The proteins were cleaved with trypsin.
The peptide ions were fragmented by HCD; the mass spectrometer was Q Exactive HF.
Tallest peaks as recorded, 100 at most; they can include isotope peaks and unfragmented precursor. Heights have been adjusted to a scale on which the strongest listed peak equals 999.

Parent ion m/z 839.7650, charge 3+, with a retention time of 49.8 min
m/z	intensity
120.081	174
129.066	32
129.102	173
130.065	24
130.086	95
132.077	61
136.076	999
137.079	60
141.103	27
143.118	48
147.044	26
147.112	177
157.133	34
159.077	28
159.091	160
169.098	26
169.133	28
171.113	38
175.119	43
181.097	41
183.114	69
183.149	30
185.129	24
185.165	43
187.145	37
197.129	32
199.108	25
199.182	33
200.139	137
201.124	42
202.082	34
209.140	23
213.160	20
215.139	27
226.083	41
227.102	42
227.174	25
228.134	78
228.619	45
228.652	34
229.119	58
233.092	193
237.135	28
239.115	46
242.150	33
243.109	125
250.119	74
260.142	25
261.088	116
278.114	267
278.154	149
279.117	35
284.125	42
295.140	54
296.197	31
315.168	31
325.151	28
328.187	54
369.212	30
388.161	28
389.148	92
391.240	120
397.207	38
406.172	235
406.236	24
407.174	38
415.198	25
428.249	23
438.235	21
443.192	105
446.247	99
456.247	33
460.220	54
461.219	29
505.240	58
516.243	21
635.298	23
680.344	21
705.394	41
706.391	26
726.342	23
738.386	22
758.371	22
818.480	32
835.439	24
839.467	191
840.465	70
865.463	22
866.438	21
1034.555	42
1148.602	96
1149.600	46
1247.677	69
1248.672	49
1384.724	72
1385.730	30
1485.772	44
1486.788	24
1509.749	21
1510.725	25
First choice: YNQVIDIWTHVNSELSNILMK
P(correct): 99%
Mods: none
Molecular formula: C113H177N29O34S
Share of listed intensity explained: 66%
Precursor neutral mass: 2516.273 Da
Residues whose order the peaks leave open: Y1-N2, I5-W8, S13-E14, S16-I18
Peak annotations: y1-H2O 129.102, y1-NH3 130.086, imm. Y 136.076, imm. Y iso1 137.079, y1 147.112, imm. W 159.091, LS-H2O internal 183.114, VI-CO internal 185.165, IL-CO internal 199.182, QV-CO internal 200.139, LS internal 201.124, NS internal 202.082, HV-CO internal 209.140, VI internal 213.160, IL internal 227.174, QV internal 228.134, ID internal 229.119, HV internal 237.135, TH internal 239.115, NQ internal 243.109, a2 250.119, y2-H2O 260.142, b2-NH3 261.088, b2 278.114, y2 278.154, b2 iso1 279.117, LSN internal 315.168, VID internal 328.187, b3-H2O 388.161, b3-NH3 389.148, y3 391.240, b3 406.172, b3 iso1 407.174, DIW internal 415.198, LSNI internal 428.249, QVID internal 456.247, b4 505.240, DIWT internal 516.243, y6 705.394, y6 iso1 706.391, y7 818.480, y9 1034.555, y10 1148.602, y10 iso1 1149.600, y11 1247.677, y11 iso1 1248.672, y12 1384.724, y12 iso1 1385.730, y13 1485.772, y13 iso1 1486.788